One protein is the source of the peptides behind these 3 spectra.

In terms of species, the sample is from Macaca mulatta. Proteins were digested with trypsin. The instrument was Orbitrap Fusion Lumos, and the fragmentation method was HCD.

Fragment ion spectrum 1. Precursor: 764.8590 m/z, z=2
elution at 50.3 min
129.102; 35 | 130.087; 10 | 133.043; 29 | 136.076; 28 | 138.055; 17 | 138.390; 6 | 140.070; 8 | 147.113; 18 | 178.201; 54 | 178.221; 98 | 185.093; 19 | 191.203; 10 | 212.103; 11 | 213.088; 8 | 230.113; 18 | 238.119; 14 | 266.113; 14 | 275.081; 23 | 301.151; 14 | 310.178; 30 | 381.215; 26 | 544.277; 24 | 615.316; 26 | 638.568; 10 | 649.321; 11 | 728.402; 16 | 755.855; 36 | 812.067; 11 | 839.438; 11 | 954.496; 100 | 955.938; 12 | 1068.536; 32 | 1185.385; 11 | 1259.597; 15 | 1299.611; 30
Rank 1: QTAC[Carbamidomethyl]NPEIAYAYK
Est. probability: 99%
Could also be: none found
Peak identities: 129.10 = y(1)-18, 130.09 = y(1)-17, 133.04 = imm C(cam), 136.08 = imm Y, 147.11 = y(1), 212.10 = b(2)-18, 213.09 = b(2)-17, 230.11 = b(2), 275.08 = int C[Carbamidomethyl]N, 301.15 = b(3), 310.18 = y(2), 381.22 = y(3), 544.28 = y(4), 615.32 = y(5), 728.40 = y(6), 755.86 = parent-18^2+, 839.44 = y(7)-18, 954.50 = y(8), 1068.54 = y(9), 1299.61 = y(11)

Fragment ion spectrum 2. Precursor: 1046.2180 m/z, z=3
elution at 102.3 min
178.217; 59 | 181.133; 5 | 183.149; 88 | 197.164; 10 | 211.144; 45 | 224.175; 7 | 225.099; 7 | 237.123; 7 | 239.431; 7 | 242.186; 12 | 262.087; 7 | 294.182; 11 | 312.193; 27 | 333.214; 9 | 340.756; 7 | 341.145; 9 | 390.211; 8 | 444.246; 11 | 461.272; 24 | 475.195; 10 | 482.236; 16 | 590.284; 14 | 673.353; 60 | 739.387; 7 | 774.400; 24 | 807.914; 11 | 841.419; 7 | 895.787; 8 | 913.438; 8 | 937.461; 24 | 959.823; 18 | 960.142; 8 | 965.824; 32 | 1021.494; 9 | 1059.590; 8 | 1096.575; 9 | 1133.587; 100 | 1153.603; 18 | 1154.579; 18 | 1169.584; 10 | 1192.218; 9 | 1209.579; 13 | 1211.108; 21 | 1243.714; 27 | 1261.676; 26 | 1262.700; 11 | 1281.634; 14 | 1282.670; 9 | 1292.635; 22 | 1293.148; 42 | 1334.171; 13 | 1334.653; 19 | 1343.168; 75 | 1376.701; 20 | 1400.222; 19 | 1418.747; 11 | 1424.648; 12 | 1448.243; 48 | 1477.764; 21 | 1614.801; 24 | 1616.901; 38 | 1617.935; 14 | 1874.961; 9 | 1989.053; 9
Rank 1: KIPITYDNGFLFIHTDKPVYTPDQSVK
Est. probability: 99%
Could also be: none found
Peak identities: 183.15 = int IP-28, 211.14 = int IP, 224.18 = b(2)-18, 242.19 = b(2), 294.18 = int PIT-18, 312.19 = int PIT, 333.21 = y(3), 341.15 = int PDQ, 444.25 = y(4)-17, 461.27 = y(4), 482.24 = int HTDK, 590.28 = int PITYD, 673.35 = y(6), 739.39 = y(13)^2+, 774.40 = y(7), 807.91 = y(14)^2+, 937.46 = y(8), 965.82 = y(25)^3+, 1096.58 = y(19)^2+, 1133.59 = y(10), 1153.60 = y(20)^2+, 1211.11 = y(21)^2+, 1261.68 = y(11), 1262.70 = b(11), 1292.64 = y(22)^2+, 1293.15 = y(22)^2+ iso1, 1334.17 = y(23)-18^2+, 1334.65 = y(23)-17^2+, 1343.17 = y(23)^2+, 1376.70 = y(12), 1448.24 = y(25)^2+, 1477.76 = y(13), 1614.80 = y(14), 1874.96 = y(16)

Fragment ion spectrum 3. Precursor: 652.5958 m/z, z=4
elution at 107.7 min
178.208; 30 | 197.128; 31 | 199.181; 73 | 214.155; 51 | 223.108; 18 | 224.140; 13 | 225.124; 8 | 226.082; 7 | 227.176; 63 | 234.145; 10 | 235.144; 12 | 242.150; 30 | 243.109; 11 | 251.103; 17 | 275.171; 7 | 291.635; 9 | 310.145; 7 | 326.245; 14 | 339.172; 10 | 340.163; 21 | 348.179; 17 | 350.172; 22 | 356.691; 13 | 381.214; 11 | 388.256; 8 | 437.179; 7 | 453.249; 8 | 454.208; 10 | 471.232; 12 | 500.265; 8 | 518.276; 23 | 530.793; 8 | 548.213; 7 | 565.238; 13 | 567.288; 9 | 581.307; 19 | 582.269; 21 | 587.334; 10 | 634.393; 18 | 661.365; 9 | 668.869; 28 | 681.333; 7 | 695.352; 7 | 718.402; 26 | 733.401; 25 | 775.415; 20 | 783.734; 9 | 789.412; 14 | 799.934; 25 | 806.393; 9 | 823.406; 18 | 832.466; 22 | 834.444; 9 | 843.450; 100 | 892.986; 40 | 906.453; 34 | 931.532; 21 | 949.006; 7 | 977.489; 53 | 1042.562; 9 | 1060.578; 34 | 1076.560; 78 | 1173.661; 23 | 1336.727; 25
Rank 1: QLPGGQNQVSYVYLEVVSKHFSK
Est. probability: 99%
Could also be: none found
Peak identities: 214.16 = a(2), 223.11 = int SY-28, 224.14 = b(2)-18, 225.12 = b(2)-17, 234.15 = y(2), 242.15 = b(2), 243.11 = int QN, 251.10 = int SY, 340.16 = int PGGQ, 350.17 = int VSY, 381.21 = y(3), 453.25 = b(5), 454.21 = int PGGQN, 500.27 = y(4)-18, 518.28 = y(4), 530.79 = y(9)^2+, 581.31 = b(6), 587.33 = y(10)^2+, 668.87 = y(11)^2+, 695.35 = b(7), 718.40 = y(12)^2+, 733.40 = y(6), 789.41 = y(21)^3+, 799.93 = y(13)^2+, 823.41 = b(8), 832.47 = y(7), 834.44 = y(14)-18^2+, 843.45 = y(14)^2+, 892.99 = y(15)^2+, 931.53 = y(8), 1042.56 = y(9)-18, 1060.58 = y(9), 1173.66 = y(10), 1336.73 = y(11)
Likely co-fragmented peptide: LIVAMNSWLQK, 2+, precursor 651.87. Ions: 227.18 = b(2), 275.17 = y(2), 326.25 = b(3), 388.26 = y(3), 661.37 = y(5), 775.42 = y(6), 906.45 = y(7), 977.49 = y(8), 1076.56 = y(9)

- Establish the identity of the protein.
  Complement C5 (C5, F7GHV1).